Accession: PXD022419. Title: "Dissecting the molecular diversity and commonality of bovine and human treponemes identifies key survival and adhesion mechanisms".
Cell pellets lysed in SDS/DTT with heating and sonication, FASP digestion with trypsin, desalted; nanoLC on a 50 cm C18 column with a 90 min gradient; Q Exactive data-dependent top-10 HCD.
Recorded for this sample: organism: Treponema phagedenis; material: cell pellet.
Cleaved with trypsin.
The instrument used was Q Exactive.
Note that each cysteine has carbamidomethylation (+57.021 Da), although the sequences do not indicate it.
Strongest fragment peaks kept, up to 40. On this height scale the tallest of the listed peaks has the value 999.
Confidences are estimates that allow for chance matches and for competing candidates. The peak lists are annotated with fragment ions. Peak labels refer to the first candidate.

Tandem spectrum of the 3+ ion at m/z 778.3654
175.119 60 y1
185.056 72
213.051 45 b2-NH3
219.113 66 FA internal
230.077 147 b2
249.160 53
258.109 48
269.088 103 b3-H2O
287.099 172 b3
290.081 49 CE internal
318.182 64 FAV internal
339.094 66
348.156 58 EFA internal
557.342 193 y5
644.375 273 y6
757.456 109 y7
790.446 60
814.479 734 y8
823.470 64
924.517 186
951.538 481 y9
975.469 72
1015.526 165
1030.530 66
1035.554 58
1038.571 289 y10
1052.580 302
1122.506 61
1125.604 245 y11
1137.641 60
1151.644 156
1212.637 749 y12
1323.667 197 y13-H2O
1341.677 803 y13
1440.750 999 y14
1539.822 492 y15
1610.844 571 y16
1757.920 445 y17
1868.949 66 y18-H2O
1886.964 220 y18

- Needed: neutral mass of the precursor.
  A neutral mass of 2332.074 Da follows from (m/z − 1.00728) × 3.

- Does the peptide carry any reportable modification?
  No modification to report.

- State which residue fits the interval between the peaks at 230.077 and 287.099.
  The observed gap, 57.022, agrees with the residue mass of glycine (G), 57.021.

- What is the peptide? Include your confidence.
  DNGCEFAVVESSSHGLSPLTAR
How sure: 99%
Could also be: n/a
Apparently also in the isolation window: EGAFVQTTTYIIGR, charge 2, m/z 778.41; its peaks: b3 (258.109); y7 (823.470); y8 (924.517); y9 (1052.580); y10 (1151.644)